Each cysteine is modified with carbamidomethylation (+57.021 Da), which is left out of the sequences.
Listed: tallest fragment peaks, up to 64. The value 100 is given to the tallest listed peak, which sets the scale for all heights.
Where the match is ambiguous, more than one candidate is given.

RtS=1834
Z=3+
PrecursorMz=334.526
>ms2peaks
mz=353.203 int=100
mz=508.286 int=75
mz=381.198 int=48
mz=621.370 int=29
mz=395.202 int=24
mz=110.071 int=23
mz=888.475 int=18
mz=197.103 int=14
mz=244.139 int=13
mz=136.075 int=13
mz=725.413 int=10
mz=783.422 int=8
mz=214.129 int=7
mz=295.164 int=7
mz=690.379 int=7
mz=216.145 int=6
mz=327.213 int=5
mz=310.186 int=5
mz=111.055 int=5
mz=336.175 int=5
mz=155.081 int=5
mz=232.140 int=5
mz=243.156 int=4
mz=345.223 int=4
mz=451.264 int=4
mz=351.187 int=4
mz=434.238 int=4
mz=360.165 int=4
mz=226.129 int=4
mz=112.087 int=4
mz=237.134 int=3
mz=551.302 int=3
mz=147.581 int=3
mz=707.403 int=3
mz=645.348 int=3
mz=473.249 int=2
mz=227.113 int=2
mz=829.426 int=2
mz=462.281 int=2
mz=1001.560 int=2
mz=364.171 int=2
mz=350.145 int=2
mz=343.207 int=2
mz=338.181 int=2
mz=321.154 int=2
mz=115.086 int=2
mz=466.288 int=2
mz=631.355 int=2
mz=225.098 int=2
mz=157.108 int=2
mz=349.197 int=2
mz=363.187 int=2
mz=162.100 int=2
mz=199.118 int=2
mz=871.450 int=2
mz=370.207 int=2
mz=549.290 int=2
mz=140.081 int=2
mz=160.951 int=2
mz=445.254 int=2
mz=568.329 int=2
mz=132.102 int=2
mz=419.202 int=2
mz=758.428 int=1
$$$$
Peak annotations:
110.07  immonium H
112.09  immonium R-NH3
132.10  y(1)
136.08  immonium Y
197.10  int(SH-CO)
214.13  int(GR)
216.15  a(2)
225.10  int(SH)
226.13  b(2)-H2O
227.11  b(2)-NH3
244.14  b(2)
295.16  y(2)
327.21  int(LGR)
338.18  int(SHL)
353.20  a(3)
363.19  b(3)-H2O
364.17  b(3)-NH3
381.20  b(3)
395.20  int(SHLG)
434.24  y(3)-NH3
451.26  y(3)
508.29  y(4)
551.30  b(5)
621.37  y(5)
690.38  b(6)-NH3
707.40  b(6)
758.43  y(6)
1001.56  p
Potential peptides:
1. RSHLGRYL 0.99
Formula: C44H72N16O11
Calculated mass: 1000.5566 Da
Bonds covered: 6 of 7
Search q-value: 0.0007
Source protein: Fascin (FSCN1, Q16658)
Order not fixed by the main ion series: R1-S2

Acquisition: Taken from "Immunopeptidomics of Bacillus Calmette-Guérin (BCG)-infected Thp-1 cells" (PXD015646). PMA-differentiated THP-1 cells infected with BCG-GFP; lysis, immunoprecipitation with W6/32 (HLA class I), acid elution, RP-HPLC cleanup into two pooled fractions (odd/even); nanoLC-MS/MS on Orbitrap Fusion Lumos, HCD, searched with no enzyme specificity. Experimental condition: organism: Homo sapiens infected with Mycobacterium bovis BCG; strain: THP-1; material: macrophage-like cells (PMA-differentiated); treatment: infection with BCG-GFP; extract: HLA class I-bound peptides (W6/32 immunoprecipitation); fraction: pooled odd HPLC fractions. No protease step here; the peptides were measured undigested. Measured on Orbitrap Fusion Lumos.